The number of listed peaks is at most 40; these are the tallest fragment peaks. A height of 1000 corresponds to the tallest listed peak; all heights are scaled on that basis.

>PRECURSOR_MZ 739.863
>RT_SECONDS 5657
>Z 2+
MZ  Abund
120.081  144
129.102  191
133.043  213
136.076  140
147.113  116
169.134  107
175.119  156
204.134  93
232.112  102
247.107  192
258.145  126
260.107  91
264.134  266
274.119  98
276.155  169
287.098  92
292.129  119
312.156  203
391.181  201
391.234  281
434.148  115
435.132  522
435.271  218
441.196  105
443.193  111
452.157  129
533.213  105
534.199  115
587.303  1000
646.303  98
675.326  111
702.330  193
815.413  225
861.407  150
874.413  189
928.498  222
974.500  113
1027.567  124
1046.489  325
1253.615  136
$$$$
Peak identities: y1-H2O (129.10), imm C(cam) (133.04), imm Y (136.08), y1 (147.11), int. C[Carbamidomethyl]V-CO (232.11), y2-H2O (258.15), int. C[Carbamidomethyl]V (260.11), a2 (264.13), b2-H2O (274.12), y2 (276.16), b2 (292.13), int. DPV (312.16), y3 (391.18), b3-H2O (434.15), b3-NH3 (435.13), int. PVDE (441.20), b3 (452.16), b4-H2O (533.21), b4-NH3 (534.20), y5 (587.30), b5-H2O (646.30), y6 (702.33), y7 (815.41), b7-H2O (874.41), y8 (928.50), y9 (1027.57)
Matches:
1. QYC[Carbamidomethyl]VILDPVDEK (prob. 99%)
Modified residues: carbamidomethylation on C3; Molecular formula: C65H103N15O22S; Calculated mass: 1477.7123 Da; Share of listed intensity explained: 70%; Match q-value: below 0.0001; Residues whose order the peaks leave open: Q1-Y2, P8-V9

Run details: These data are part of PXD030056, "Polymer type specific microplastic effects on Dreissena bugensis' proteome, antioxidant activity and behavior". The sample was sourced from Dreissena rostriformis bugensis. Conditions of this sample: material: digestive gland. Protease used: trypsin. Source instrument: Q Exactive HF-X.